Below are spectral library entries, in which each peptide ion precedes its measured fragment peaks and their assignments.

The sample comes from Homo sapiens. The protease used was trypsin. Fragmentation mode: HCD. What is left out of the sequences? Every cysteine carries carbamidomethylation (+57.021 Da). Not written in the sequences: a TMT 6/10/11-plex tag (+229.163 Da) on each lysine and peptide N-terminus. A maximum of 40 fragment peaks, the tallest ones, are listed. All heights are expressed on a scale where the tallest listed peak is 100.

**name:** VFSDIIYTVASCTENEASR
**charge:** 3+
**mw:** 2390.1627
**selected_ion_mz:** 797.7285
m/z;Abund %;annotation
110.072;13;
120.081;19;Imm-F
133.043;8;Imm-C(cam)
136.076;76;Imm-Y
136.082;6;
158.093;8;y1-NH3+
173.129;12;internal TV-CO
175.119;22;y1+
201.124;10;internal TV
227.912;11;
229.118;6;internal DI
230.080;6;
230.171;10;cleaved tag
237.123;6;internal YT-CO
244.092;6;internal EN
247.108;9;internal YT-H2O
262.151;8;y2+
265.118;8;internal YT
329.237;7;b1+
330.130;19;
333.188;11;y3+
476.309;5;b2+
576.274;15;y5+
678.366;100;b4+
700.372;6;
705.317;7;y6+
791.450;99;b5+
801.421;11;
806.363;18;y7+
904.533;51;b6+
938.477;21;
966.395;10;y8+
1035.412;6;y9-H2O+
1053.424;37;y9+
1067.601;10;b7+
1124.458;30;y10+
1150.639;12;b8-H2O+
1151.637;16;b8-H2O+ M+1
1223.532;10;y11+
1325.584;7;
END
Certainty: high

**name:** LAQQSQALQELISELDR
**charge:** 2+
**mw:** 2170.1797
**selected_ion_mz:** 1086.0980
m/z;Abund %;annotation
120.081;25;
136.076;11;
175.119;78;y1+
227.915;32;
230.170;100;cleaved tag
315.259;33;a1+
343.253;55;b1+
371.194;16;internal LQE
376.276;14;
403.230;9;y3+
414.292;35;b2+
478.773;17;
514.356;9;a3+
542.351;26;b3+
619.305;19;y5+
642.416;10;a4+
670.411;21;b4+
732.383;8;y6+
845.473;24;y7+
885.505;20;b6+
913.823;8;
956.537;30;b7+
974.505;15;y8+
1069.618;25;b8+
1077.102;12;parent-H2O++
1077.581;27;parent-NH3++
1102.574;9;y9+
1215.656;13;y10+
1248.628;8;
1286.698;17;y11+
1326.719;18;b10+
1414.747;13;y12+
1422.758;9;
1501.781;29;y13+
1612.805;14;y14-NH3+
1629.838;18;y14+
1757.883;11;y15+
1828.941;39;y16+
1997.049;9;b16+
2014.062;38;
END
Certainty: high

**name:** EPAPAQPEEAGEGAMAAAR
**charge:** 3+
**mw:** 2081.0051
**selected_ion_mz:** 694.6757
m/z;Abund %;annotation
158.093;7;y1-NH3+
169.097;13;internal PA
175.119;46;y1+
186.124;14;
199.108;30;internal PE-CO
227.103;43;internal PE
230.170;41;cleaved tag
244.166;6;
297.156;18;internal PAQ
312.682;9;
331.218;12;a1+
341.219;8;
344.214;6;
356.145;21;internal PEE
359.213;39;b1+
388.231;9;y4+
456.266;12;b2+
487.309;7;
499.308;18;a3+
527.303;100;b3+
559.320;7;
647.330;30;y7+
661.827;13;
667.408;13;
668.402;9;
685.880;8;
712.419;8;
728.488;6;
776.373;8;y8+
795.456;16;a6+
823.451;46;b6+
829.445;8;
833.394;34;y9+
904.430;26;y10+
1033.471;21;y11+
1163.514;8;
1230.629;7;
1231.633;24;
1259.568;20;y13+
1260.571;31;y13+ M+1
END
Certainty: high

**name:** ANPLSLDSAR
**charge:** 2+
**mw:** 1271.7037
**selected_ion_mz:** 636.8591
m/z;Abund %;annotation
112.087;11;Imm-R-NH3
114.067;6;
115.087;6;
116.071;12;
136.076;10;
158.093;32;y1-NH3+
159.076;11;internal SA
173.128;9;internal LS-CO
173.150;5;
175.119;70;y1+
183.149;14;internal PL-CO
186.153;10;
188.160;8;
201.124;7;internal LS
203.066;5;internal DS
211.144;8;internal PL
212.103;5;internal NP
229.129;12;y2-NH3+
230.170;100;cleaved tag
246.156;8;y2+
273.213;25;a1+
280.165;9;internal PLS-H2O
298.176;14;internal PLS
301.207;40;b1+
333.188;73;y3+
370.229;5;
387.255;15;a2+
415.250;57;b2+
431.188;5;y4-NH3+
512.303;11;b3+
562.317;7;
597.392;7;a4+
625.387;10;b4+
648.329;6;y6+
694.409;6;b5-H2O+
712.418;9;b5+
858.465;8;y8+
940.528;4;b7+
1117.597;5;
1118.594;6;
END
Certainty: high

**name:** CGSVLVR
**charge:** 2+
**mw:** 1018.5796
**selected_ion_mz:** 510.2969
m/z;Abund %;annotation
100.113;29;
106.118;13;
112.088;13;Imm-R-NH3
115.087;12;
116.071;12;
120.738;9;
142.098;15;
157.109;9;y1-H2O+
158.093;17;y1-NH3+
173.150;10;
175.119;100;y1+
185.165;16;
186.153;10;
188.160;10;
212.405;29;
212.417;14;
226.118;14;
230.170;65;cleaved tag
232.155;8;
257.161;19;y2-NH3+
274.188;13;y2+
295.902;9;
386.148;8;
387.270;8;y3+
390.201;12;b1+
447.222;10;b2+
505.315;9;
506.259;8;a3+
534.255;61;b3+
605.327;24;a4+
615.314;8;b4-H2O+
630.391;11;y6+
633.099;9;
633.324;48;b4+
668.197;10;
678.591;9;
746.409;11;b5+
861.461;10;
865.461;13;
929.128;8;
END
Certainty: high